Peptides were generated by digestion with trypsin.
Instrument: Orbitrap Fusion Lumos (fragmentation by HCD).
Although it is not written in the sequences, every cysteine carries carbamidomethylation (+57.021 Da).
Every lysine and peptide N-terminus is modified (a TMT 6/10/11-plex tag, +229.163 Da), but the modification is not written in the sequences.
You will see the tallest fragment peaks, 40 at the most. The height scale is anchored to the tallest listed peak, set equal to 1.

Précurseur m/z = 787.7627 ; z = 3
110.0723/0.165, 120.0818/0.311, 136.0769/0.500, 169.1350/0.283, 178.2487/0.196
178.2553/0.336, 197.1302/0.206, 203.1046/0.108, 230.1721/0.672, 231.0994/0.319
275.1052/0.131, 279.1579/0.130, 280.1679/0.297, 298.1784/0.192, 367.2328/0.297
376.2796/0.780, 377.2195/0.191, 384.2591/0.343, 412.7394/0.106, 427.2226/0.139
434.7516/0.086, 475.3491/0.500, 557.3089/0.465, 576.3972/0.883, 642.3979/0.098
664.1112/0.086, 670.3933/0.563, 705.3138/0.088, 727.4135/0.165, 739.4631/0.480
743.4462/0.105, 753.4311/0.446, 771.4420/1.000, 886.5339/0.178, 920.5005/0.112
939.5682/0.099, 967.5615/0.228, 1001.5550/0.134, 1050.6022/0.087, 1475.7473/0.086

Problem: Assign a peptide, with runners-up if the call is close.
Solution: HW[Trp->Kynurenin]LTPVTEYDFYTVK [good]

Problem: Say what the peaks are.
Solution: 110.0723: immonium H, 120.0818: immonium F, 136.0769: immonium Y, 169.1350: internal PV-CO, 197.1302: internal PV, 203.1046: internal TE-CO, 230.1721: whole tag, 231.0994: internal TE, 279.1579: b2²⁺, 280.1679: internal TPV-H2O, 298.1784: internal TPV, 367.2328: b1, 376.2796: y1, 377.2195: b4-H2O²⁺, 427.2226: internal PVTE, 434.7516: b5²⁺, 475.3491: y2, 557.3089: b2, 576.3972: y3, 642.3979: a3, 670.3933: b3, 705.3138: internal PVTEYD, 739.4631: y4, 743.4462: a4, 753.4311: b4-H2O, 771.4420: b4, 886.5339: y5, 939.5682: a6, 967.5615: b6, 1001.5550: y6, 1050.6022: b7-H2O, 1475.7473: b10

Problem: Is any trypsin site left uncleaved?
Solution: It has none.

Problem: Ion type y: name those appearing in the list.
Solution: y1, y2, y3, y4, y5 and y6.